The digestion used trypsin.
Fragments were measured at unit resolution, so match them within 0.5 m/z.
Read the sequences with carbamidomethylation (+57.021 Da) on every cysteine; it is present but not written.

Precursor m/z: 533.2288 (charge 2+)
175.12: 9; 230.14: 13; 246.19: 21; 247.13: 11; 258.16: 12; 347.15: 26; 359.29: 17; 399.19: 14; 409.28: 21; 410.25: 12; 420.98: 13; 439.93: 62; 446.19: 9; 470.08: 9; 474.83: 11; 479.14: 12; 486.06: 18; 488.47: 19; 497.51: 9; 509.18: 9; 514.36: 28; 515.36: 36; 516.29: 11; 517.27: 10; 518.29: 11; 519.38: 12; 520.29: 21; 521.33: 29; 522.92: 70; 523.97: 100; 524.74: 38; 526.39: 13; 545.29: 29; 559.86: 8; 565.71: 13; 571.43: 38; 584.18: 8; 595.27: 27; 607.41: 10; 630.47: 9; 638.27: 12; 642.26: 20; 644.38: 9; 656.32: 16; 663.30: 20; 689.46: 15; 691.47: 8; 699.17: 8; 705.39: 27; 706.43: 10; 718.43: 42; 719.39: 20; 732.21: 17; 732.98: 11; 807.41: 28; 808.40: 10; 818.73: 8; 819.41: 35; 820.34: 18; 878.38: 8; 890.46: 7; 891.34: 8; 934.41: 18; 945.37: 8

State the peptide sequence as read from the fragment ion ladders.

The precursor, m/z 533.2288 with charge state 2+, has neutral mass 1064.443 Da.

From a start of water plus a proton (19.018), the y ions read from the C-terminal end:
y1 175.12: +156.10 = R
y2 246.19: +71.07 = A
y3 359.29: +113.10 = L/I
y4 545.29: +186.00 = W
y5 705.39: +160.10 = C(+57.02)
y6 819.41: +114.02 = N
y7 934.41: +115.00 = D
MH+ minus the last y ion: 131.04 = M

From the N-terminus, the b series, with one proton (1.007) as its origin:
b2 247.13: +246.12 = tentatively D + M, or F + V, or M(+15.99) + V, order unknown
b? 891.34: +644.21 = an unread stretch
From the last b ion up to MH+ less water: 156.10 = R

Matched peptide: MDNCWLAR. Calculated mass: 1064.453 Da. The mass differences alone cannot distinguish L from I.

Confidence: strong
Fragment ions: 175.12 is y1, 246.19 is y2, 247.13 is b2, 359.29 is y3, 523.97 is p-H2O++, 545.29 is y4, 705.39 is y5, 706.43 is y5 isotope, 819.41 is y6, 891.34 is b7, 934.41 is y7